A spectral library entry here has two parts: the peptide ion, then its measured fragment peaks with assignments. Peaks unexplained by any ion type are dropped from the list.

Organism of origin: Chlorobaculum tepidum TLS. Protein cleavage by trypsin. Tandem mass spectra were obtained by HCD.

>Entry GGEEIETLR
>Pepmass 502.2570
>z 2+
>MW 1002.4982
peak_mz     Height [%]  Ion
===================================
244.092     24          b_3
271.176     6           y_2-NH3
288.202     11          y_2
316.114     7           internal GEE
355.124     8           b_4-H2O
373.135     16          b_4
389.251     35          y_3
500.282     15          y_4-H2O
518.293     100         y_4
631.377     86          y_5
742.408     16          y_6-H2O
760.419     59          y_6
ID confidence: 99%

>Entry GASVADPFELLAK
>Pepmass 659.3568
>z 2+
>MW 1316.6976
peak_mz     Height [%]  Ion
===================================
198.087     45          b_3-H2O
216.098     40          b_3
218.150     17          y_2
284.124     12          internal ADP
287.171     8           a_4
297.156     31          b_4-H2O
315.166     8           b_4
331.234     19          y_3
356.218     7           internal ELL
374.171     28          internal PFE
409.244     10          y_7++
444.319     14          y_4
487.256     27          internal PFEL
489.200     14          internal DPFE
573.356     8           y_5
600.338     10          internal PFELL
671.375     9           internal PFELLA
817.482     100         y_7
932.508     37          y_8
1003.546    64          y_9
ID confidence: 99%

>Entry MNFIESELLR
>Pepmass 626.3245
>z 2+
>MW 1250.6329
peak_mz     Height [%]  Ion
===================================
215.139     7           internal IE-CO
218.096     5           a_2
229.064     12          b_2-NH3
233.165     19          internal FI-CO
234.123     10          internal NF-CO
243.134     6           internal IE
246.090     67          b_2
261.159     6           internal FI
262.118     7           internal NF
288.203     6           y_2
330.165     4           internal IES
376.131     4           b_3-NH3
384.260     3           y_3-NH3
393.159     27          b_3
401.287     12          y_3
530.330     3           y_4
617.362     38          y_5
728.396     15          y_6-H2O
746.404     100         y_6
859.488     68          y_7
1006.556    69          y_8
1120.600    24          y_9
ID confidence: 99%

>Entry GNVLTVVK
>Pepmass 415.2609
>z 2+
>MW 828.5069
peak_mz     Height [%]  Ion
===================================
215.139     14          y_4-NH3++
228.171     11          y_2-H2O
229.155     3           y_2-NH3
243.145     10          a_3
246.181     100         y_2
254.114     12          b_3-NH3
271.140     17          b_3
282.181     4           internal TVV-H2O
296.197     64          internal VLT-H2O
300.192     10          internal TVV
314.208     27          internal VLT
345.250     24          y_3
413.276     13          internal VLTV
446.297     87          y_4
468.246     3           b_5-NH3
541.371     13          y_5-H2O
559.381     73          y_5
658.450     30          y_6
ID confidence: 99%

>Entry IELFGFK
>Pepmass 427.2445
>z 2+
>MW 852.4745
peak_mz     Height [%]  Ion
===================================
205.097     8           internal FG
215.139     100         a_2
233.164     21          internal LF-CO
243.134     58          b_2
261.160     15          internal LF
294.181     32          y_2
318.181     21          internal LFG
351.203     69          y_3
498.271     68          y_4
611.355     53          y_5
722.387     17          y_6-H2O
740.397     68          y_6
ID confidence: 99%

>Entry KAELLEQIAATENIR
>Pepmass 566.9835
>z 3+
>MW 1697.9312
peak_mz     Height [%]  Ion
===================================
311.172     8           b_3-H2O
402.245     14          y_3
442.265     12          b_4
531.288     13          y_4
555.350     27          b_5
632.336     47          y_5
684.391     18          b_6
685.359     7           y_6-H2O
703.374     64          y_6
756.397     14          y_7-H2O
774.410     100         y_7
795.427     9           b_7-NH3
812.452     63          b_7
887.498     11          y_8
925.535     17          b_8
ID confidence: 99%